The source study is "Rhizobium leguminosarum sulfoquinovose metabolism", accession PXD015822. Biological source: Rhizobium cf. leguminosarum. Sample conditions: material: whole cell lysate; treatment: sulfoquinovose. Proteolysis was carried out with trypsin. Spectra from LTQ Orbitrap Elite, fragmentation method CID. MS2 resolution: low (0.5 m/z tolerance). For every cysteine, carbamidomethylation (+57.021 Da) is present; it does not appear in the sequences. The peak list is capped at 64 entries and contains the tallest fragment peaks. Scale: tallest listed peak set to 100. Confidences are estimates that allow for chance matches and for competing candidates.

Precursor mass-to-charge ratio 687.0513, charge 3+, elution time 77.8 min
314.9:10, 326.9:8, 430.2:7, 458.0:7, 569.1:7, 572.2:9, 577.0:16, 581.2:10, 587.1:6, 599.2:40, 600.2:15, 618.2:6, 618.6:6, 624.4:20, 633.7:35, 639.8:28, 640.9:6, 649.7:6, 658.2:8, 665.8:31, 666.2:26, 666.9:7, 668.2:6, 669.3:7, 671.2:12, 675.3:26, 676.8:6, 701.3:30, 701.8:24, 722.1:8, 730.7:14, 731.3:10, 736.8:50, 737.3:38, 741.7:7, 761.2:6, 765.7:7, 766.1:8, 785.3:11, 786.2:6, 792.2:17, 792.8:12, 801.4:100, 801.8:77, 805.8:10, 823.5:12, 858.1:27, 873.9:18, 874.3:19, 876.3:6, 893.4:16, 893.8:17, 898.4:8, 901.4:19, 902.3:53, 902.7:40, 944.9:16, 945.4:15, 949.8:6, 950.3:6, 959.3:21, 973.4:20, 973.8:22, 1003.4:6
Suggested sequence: IGSSLEAAPVVHIADPELLK, probability 0.99
PTMs: none
Theoretical neutral mass: 2058.1361 Da
Mass error: -2.0 ppm
Explained intensity: 34%
Backbone bonds with an ion: 11 of 19
Residues whose order the peaks leave open: P9-H12, A14-D15, P16-K20
Marked peaks:
314.9:10 unknown, 326.9:8 unknown, 430.2:7 unknown, 458.0:7 unknown, 569.1:7 unknown, 572.2:9 unknown, 577.0:16 unknown, 581.2:10 unknown, 587.1:6 unknown, 599.2:40 y5, 600.2:15 y5 isotope, 618.2:6 unknown, 618.6:6 unknown, 624.4:20 unknown, 633.7:35 unknown, 639.8:28 unknown, 640.9:6 unknown, 649.7:6 unknown, 658.2:8 b7, 665.8:31 y12++, 666.2:26 unknown, 666.9:7 unknown, 668.2:6 unknown, 669.3:7 unknown, 671.2:12 unknown, 675.3:26 unknown, 676.8:6 unknown, 701.3:30 unknown, 701.8:24 y13++, 722.1:8 unknown, 730.7:14 unknown, 731.3:10 b15++, 736.8:50 y14++, 737.3:38 unknown, 741.7:7 unknown, 761.2:6 unknown, 765.7:7 unknown, 766.1:8 unknown, 785.3:11 y7, 786.2:6 y7 isotope, 792.2:17 unknown, 792.8:12 unknown, 801.4:100 y15++, 801.8:77 unknown, 805.8:10 unknown, 823.5:12 unknown, 858.1:27 y16++, 873.9:18 unknown, 874.3:19 unknown, 876.3:6 unknown, 893.4:16 unknown, 893.8:17 unknown, 898.4:8 y8, 901.4:19 y17++, 902.3:53 unknown, 902.7:40 unknown, 944.9:16 y18++, 945.4:15 unknown, 949.8:6 unknown, 950.3:6 unknown, 959.3:21 unknown, 973.4:20 unknown, 973.8:22 y19++, 1003.4:6 unknown